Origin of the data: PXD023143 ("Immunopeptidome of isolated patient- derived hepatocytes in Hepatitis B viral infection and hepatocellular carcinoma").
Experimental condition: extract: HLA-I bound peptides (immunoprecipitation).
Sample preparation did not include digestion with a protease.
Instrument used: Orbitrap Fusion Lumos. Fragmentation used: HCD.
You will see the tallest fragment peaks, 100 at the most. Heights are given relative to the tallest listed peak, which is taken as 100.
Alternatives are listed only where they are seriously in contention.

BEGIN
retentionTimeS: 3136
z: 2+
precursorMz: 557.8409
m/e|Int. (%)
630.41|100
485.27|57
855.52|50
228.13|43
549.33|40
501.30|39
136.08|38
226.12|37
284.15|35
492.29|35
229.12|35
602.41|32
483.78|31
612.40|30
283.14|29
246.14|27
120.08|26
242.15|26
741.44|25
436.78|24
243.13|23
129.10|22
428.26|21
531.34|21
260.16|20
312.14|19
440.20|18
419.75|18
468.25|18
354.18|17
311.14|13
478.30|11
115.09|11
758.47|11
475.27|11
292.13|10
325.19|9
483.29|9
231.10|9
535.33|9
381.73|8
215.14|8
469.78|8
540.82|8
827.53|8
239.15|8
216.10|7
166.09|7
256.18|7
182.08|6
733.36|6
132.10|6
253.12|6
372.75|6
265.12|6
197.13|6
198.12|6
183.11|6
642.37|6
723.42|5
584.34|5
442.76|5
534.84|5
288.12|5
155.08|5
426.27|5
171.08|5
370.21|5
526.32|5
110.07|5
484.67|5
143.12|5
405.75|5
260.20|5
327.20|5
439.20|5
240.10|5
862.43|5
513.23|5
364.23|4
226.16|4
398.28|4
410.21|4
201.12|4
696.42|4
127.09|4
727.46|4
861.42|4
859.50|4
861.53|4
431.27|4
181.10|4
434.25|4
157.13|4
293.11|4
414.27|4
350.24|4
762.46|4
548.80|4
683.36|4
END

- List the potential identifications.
  VRFKVPQQI
Estimated probability: 0.99

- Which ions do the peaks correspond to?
  120.08 is F immonium; 132.10 is y1; 239.15 is b2-NH3; 242.15 is y2-H2O; 243.13 is y2-NH3; 256.18 is b2; 260.16 is y2; 354.18 is int. PQQ; 364.23 is b6²⁺; 370.21 is y3-H2O; 419.75 is b7-NH3²⁺; 428.26 is b7²⁺; 468.25 is y4-NH3; 483.29 is b8-H2O²⁺; 483.78 is b8-NH3²⁺; 485.27 is y4; 492.29 is b8²⁺; 531.34 is b4; 549.33 is p-NH3²⁺; 584.34 is y5; 602.41 is a5; 612.40 is b5-H2O; 630.41 is b5; 727.46 is b6; 827.53 is a7; 855.52 is b7; 859.50 is y7

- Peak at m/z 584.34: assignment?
  m/z 584.34 is labelled y5, which refers to the last 5 residues (VPQQI), charge 1+.

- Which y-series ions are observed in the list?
  y1, y2, y4, y5 and y7.

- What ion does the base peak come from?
  The ion b5 accounts for m/z 630.41: the first 5 residues (VRFKV), charge 1+.